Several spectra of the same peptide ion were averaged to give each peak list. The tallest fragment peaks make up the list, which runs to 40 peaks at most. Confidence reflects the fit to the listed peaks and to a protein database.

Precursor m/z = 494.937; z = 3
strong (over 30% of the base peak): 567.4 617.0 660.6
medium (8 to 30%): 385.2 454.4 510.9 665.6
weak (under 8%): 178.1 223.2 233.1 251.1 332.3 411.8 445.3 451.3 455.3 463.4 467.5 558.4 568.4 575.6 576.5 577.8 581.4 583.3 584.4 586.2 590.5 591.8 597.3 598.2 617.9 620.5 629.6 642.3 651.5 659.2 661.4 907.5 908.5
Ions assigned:
y7	907.5
y7++	454.4
y8++ +L	510.9
y9++ +L	567.4
y10++ +V	617.0
y11++ +S	660.6
b2 +YS	251.1
b4 +VL	463.4
b5 +L	576.5
y11-H2O++	651.5
b3-H2O	332.3
a2	223.2
y7 isotope	908.5
Sequences that fit:
1. YSVLLPTYNERK (prob. 0.90)
Modified residues: none; Bond coverage: 5 of 11; Protein's organism: Schizosaccharomyces pombe

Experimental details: This one is from Schizosaccharomyces pombe. Fragmentation mode: CID. The fragment scans are low resolution (about ±0.5 m/z).